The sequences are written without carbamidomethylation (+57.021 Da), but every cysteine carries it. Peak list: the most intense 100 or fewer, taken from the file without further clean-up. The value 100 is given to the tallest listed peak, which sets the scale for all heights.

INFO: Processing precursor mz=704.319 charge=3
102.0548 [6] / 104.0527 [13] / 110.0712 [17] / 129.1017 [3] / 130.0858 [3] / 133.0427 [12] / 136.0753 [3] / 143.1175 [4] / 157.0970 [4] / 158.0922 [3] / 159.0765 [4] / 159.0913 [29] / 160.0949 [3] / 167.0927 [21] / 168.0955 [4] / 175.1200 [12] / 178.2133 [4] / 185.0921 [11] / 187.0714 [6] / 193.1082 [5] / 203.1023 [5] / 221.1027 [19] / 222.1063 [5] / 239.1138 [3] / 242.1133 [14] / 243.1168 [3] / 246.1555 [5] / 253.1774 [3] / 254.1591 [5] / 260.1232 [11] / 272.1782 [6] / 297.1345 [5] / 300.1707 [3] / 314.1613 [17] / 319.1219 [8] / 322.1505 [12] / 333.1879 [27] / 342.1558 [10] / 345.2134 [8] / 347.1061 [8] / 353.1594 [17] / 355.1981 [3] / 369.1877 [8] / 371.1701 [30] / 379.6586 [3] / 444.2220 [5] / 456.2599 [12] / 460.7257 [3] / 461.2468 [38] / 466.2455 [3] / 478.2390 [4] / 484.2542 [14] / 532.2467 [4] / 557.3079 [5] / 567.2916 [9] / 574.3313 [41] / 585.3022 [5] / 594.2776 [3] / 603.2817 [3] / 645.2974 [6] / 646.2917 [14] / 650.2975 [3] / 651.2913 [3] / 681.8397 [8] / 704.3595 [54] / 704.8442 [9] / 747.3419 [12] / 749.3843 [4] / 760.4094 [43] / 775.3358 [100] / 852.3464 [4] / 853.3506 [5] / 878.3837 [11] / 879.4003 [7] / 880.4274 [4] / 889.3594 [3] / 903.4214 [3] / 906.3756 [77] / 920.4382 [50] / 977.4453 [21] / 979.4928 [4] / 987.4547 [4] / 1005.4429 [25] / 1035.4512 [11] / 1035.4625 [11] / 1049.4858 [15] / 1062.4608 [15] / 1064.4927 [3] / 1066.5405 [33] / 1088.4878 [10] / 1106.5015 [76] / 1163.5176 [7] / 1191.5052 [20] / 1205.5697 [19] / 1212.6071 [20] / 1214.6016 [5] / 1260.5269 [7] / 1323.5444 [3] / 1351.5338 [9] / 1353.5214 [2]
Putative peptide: RPDYNEMVGECWLQSAR
Estimated confidence: 99%
Calculated monoisotopic mass: 2109.9360 Da
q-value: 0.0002
Measured neutral mass: 2109.935 Da
Assignments:
175.1200	y1
246.1555	y2
333.1879	y3
461.2468	y4
574.3313	y5
760.4094	y6
920.4382	y7
460.7257	y7 2+
1049.4858	y8
1106.5015	y9
1205.5697	y10
603.2817	y10 2+
254.1591	b2
369.1877	b3
532.2467	b4
646.2917	b5
775.3358	b6
906.3756	b7
1005.4429	b8
1062.4608	b9
1191.5052	b10
1351.5338	b11
158.0922	y1-NH3
444.2220	y4-NH3
557.3079	y5-NH3
903.4214	y7-NH3
1088.4878	y9-H2O
594.2776	y10-H2O 2+
379.6586	b6-NH3 2+
889.3594	b7-NH3
747.3419	a6
878.3837	a7
977.4453	a8
1163.5176	a10
1323.5444	a11
129.1017	VG-CO internal
157.0970	VG internal
159.0765	SA internal
187.0714	GE internal
300.1707	WL internal
102.0548	immonium E
104.0527	immonium M
133.0427	immonium C(cam)
136.0753	immonium Y
159.0913	immonium W
160.0949	immonium W isotope

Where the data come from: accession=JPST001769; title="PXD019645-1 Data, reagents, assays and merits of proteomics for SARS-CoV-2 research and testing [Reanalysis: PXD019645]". Enzymatic digestion was performed using trypsin. Measurements were performed with Orbitrap Fusion Lumos as the instrument.